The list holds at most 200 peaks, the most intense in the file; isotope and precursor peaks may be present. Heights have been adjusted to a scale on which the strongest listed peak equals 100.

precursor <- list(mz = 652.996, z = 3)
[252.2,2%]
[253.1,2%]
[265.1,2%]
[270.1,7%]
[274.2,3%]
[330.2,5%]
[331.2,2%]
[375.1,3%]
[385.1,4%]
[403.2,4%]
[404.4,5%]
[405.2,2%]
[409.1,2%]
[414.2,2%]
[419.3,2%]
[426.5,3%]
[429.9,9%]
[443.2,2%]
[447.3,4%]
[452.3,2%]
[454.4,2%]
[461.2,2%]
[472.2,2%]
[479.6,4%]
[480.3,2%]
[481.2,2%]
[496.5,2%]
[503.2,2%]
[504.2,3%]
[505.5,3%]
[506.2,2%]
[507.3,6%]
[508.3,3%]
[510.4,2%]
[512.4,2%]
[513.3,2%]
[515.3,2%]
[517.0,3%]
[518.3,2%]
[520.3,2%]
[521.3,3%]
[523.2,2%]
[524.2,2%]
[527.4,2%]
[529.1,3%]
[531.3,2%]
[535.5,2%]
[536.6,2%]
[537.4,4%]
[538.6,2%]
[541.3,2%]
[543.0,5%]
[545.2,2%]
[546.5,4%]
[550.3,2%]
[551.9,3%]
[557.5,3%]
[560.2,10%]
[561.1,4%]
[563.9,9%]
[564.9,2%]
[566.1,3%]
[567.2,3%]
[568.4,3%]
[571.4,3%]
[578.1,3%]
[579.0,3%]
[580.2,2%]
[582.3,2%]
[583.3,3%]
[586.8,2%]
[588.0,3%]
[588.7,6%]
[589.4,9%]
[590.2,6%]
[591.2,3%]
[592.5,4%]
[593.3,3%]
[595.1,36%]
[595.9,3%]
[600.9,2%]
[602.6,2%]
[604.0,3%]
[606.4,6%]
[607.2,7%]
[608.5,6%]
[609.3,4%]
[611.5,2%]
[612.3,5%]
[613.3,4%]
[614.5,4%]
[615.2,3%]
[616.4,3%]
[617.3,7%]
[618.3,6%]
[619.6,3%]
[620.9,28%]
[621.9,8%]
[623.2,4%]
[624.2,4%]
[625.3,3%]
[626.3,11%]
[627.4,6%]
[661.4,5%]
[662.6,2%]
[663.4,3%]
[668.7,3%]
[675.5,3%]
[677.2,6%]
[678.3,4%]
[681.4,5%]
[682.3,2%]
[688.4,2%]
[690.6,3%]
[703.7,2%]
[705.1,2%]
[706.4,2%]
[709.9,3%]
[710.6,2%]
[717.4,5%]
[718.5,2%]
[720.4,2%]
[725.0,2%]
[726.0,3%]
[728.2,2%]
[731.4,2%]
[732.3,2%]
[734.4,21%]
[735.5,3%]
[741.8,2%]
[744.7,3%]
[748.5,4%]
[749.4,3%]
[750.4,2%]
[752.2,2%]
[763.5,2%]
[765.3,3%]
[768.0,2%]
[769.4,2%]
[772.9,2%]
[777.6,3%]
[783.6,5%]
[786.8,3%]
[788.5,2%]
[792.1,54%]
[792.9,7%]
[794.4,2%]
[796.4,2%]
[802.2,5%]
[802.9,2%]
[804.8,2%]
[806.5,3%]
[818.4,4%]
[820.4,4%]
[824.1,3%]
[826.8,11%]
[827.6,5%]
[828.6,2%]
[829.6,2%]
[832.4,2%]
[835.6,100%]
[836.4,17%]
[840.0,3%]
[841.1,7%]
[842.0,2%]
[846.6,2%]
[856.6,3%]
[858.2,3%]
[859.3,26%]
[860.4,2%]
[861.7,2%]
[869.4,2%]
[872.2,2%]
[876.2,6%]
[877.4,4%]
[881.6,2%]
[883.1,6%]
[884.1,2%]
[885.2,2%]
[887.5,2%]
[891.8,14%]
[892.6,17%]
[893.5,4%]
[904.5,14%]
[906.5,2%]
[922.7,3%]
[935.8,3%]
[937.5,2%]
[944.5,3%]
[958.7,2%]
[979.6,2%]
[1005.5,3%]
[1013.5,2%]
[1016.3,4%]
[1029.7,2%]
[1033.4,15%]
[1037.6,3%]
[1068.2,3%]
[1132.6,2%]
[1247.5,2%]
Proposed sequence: SSLSDNLNLHQSTGVGTAR, 0.99
Modified residues: none
Backbone bonds with an ion: 9 of 18
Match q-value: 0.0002
Protein: VASt domain-containing protein (TCDM_07371, V5DAU6)
Residues: 306-324
Taxon: Trypanosoma cruzi
Observed mass: 1955.966 Da
Order not fixed by the main ion series: N6-L7, H10-S12, G14-R19
Explained peaks: 429.9 is y9-H2O(2+) | 560.2 is y6 | 561.1 is y6 13C | 563.9 is y11(2+) | 595.1 is y17(3+) | 620.9 is y12(2+) | 661.4 is y7 | 717.4 is b7 | 718.5 is b7 13C | 734.4 is y14(2+) | 792.1 is y15(2+) | 826.8 is y16-H2O(2+) or y16-NH3(2+) | 835.6 is y16(2+) | 859.3 is y9-NH3 | 860.4 is y9-NH3 13C | 891.8 is y17(2+) or b18(2+) | 944.5 is b9

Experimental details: The specimen is from Trypanosoma cruzi Dm28c. Recorded for this sample: strain: Dm28c; genotype: wild type. Enzyme used for proteolysis: trypsin. The instrument used was LTQ Orbitrap XL ETD. Fragment masses are of low resolution, good to about 0.5 m/z.